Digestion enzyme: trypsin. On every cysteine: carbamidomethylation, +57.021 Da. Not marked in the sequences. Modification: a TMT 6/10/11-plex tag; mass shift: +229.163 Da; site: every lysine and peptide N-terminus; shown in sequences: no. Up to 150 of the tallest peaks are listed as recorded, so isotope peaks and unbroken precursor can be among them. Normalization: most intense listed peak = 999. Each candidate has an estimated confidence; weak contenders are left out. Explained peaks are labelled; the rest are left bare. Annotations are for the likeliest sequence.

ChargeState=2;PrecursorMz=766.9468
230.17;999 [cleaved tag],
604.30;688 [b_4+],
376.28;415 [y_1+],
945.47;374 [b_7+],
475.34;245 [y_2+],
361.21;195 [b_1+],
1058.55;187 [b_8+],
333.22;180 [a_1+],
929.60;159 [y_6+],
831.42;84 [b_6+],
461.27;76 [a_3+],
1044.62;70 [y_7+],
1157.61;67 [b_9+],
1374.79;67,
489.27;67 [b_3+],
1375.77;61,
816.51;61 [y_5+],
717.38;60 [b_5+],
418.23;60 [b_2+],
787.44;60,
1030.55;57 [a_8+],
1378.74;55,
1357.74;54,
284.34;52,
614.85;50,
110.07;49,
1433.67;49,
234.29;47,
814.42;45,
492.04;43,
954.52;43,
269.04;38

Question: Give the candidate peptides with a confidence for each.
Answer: {"MGADLNNIVK": "very strong"}

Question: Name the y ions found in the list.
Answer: y1, y2, y5, y6 and y7.

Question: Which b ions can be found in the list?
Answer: b1, b2, b3, b4, b5, b6, b7, b8 and b9.

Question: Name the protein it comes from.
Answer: Mitogen-activated protein kinase 14 (MAPK14, Q16539), residues 109 to 118; it is shared, with other genes numbering 1.